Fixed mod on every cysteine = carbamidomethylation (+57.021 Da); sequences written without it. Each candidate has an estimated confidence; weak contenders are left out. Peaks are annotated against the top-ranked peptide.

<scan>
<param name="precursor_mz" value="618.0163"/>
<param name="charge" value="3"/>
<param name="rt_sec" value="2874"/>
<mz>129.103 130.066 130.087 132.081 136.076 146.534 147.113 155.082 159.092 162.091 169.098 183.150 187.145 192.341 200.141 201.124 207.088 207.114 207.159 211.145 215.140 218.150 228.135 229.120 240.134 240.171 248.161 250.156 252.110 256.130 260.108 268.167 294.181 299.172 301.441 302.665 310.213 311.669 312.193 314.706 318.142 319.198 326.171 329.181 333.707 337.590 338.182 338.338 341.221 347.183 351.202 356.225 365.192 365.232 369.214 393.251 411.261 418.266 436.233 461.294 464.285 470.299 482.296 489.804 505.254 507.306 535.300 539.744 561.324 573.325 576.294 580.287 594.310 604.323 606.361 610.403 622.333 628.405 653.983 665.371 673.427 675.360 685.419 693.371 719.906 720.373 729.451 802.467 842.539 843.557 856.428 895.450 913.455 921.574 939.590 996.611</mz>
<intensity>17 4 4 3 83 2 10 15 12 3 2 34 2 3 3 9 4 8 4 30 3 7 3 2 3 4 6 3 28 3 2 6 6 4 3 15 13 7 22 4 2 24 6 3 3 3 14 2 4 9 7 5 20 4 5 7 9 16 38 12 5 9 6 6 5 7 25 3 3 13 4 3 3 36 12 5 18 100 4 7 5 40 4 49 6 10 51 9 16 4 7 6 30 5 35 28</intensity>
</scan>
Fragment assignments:
ion	m/z
y1	147.113
y2	218.150
y3	319.198
y4	418.266
y6	628.405
y6^2	314.706
y7	729.451
y7^2	365.232
y8	842.539
y9	939.590
y9^2	470.299
y10	996.611
b2	252.110
b3	365.192
b4	436.233
b5	535.300
b6	622.333
b6^2	311.669
b7	693.371
b7^2	347.183
b8	856.428
b9	913.455
y1-H2O	129.103
y1-NH3	130.087
y2-H2O	200.141
y2-NH3	201.124
y7-H2O^2	356.225
y9-H2O	921.574
y9-H2O^2	461.294
y10-H2O^2	489.804
b6-H2O	604.323
b6-H2O^2	302.665
b7-H2O	675.360
b7-H2O^2	338.182
b9-H2O	895.450
a5	507.306
a7	665.371
int GP	155.082
int PL-CO	183.150
int LT-CO	187.145
int PL	211.145
int LT	215.140
int NI	228.135
int GPL	268.167
int PLT-H2O	294.181
int NIA	299.172
int PIV	310.213
int PLT	312.193
int AVSA	329.181
int GPLT	369.214
int TPIV	411.261
int PIVTA	482.296
imm. Y	136.076
Potential peptides:
#1 HNIAVSAYGPLTPIVTAK	99%
Mods: none; Molecular formula: C85H138N22O24; Monoisotopic mass: 1851.0254 Da; Precursor mass error: +0.9 ppm; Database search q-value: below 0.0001; From protein: NADP-dependent oxidoreductase domain-containing protein (FUG_LOCUS356229, A0A4E9E2L3); Protein positions: 198-215; Taxon: Gibberella zeae; Observed mass: 1851.027 Da

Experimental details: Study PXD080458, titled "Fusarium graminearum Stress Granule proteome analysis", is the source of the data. Biological source: Fusarium graminearum. Sample conditions: extract: stress granule-enriched fraction. Digested with trypsin. The experiment used Q Exactive as its mass spectrometer.